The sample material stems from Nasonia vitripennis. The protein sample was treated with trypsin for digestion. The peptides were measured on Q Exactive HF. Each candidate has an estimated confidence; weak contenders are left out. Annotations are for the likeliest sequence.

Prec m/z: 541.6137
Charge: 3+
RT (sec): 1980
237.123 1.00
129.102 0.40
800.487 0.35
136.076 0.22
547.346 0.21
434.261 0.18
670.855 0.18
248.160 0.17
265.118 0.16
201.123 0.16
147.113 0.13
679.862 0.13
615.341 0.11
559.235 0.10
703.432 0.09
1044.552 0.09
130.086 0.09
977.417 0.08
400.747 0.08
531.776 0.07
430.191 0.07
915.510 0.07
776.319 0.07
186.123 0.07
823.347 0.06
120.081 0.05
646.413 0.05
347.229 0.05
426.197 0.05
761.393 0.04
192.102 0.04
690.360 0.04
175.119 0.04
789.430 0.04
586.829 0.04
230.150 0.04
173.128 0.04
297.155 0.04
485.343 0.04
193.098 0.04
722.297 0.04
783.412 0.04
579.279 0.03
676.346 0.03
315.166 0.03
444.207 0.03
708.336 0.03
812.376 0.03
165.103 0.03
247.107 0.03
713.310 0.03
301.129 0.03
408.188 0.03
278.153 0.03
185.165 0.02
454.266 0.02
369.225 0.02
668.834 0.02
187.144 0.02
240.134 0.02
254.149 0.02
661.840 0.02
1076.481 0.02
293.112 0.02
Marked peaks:
  147.113 y1
  248.160 y2
  347.229 y3
  434.261 y4
  547.346 y5
  646.413 y6
  703.432 y7
  800.487 y8
  400.747 y8^2+
  915.510 y9
  1044.552 y10
  586.829 y11^2+
  615.341 y12^2+
  679.862 y13^2+
  761.393 y14^2+
  265.118 b2
  579.279 b5
  823.347 b7
  977.417 b9
  1076.481 b10
  129.102 y1-H2O
  130.086 y1-NH3
  230.150 y2-H2O
  670.855 y13-H2O^2+
  247.107 b2-H2O
  237.123 a2
  173.128 IS-CO internal
  186.123 GK internal
  201.123 IS internal
  254.149 PGV internal
  293.112 YE internal
  297.155 EGK-H2O internal
  315.166 EGK internal
  430.191 GKED internal
  444.207 EGKE internal
  454.266 PGVIS internal
  136.076 Y immonium
Best hit: TYEGKEDPGVISVTK, high, 99%
Modifications: none | Share of listed intensity explained: 82% | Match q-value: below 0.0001 | Source protein: Transaldolase (100115508, A0A7M7H4K4) | Observed mass: 1621.819 Da